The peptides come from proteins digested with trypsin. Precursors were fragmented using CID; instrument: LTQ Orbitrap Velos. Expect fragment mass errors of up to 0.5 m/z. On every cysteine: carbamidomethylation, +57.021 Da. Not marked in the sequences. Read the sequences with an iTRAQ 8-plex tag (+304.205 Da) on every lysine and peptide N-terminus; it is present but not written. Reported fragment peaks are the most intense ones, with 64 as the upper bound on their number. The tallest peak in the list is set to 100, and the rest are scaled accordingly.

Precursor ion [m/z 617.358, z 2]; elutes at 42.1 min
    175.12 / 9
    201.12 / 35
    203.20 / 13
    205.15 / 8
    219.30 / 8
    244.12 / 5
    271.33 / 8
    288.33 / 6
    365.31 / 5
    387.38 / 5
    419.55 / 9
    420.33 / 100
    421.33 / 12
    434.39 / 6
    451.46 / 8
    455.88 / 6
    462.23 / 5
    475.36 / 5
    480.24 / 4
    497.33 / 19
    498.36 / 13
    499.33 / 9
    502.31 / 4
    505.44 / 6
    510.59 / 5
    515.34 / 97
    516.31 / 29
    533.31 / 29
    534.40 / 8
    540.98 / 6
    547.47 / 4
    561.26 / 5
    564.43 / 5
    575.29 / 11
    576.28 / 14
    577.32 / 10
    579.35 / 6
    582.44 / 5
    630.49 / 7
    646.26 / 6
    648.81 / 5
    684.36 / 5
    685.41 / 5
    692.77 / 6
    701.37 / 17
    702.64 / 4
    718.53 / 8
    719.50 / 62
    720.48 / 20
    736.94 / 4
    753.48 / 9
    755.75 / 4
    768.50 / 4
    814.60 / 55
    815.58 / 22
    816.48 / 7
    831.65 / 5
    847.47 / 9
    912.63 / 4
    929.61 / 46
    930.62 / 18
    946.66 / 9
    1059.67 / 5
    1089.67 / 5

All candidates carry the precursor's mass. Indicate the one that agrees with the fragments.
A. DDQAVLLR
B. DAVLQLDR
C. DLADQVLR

Option C: DLADQVLR.

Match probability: 99%
Explained peaks: 175.12 is y1, 288.33 is y2, 387.38 is y3, 420.33 is b1, 421.33 is b1 13C, 497.33 is y4-H2O, 505.44 is a2, 515.34 is y4, 516.31 is y4 13C, 533.31 is b2, 534.40 is b2 13C, 576.28 is a3, 630.49 is y5, 684.36 is y6-NH3, 701.37 is y6, 719.50 is b4, 720.48 is b4 13C, 814.60 is y7, 815.58 is y7 13C, 847.47 is b5, 946.66 is b6, 1059.67 is b7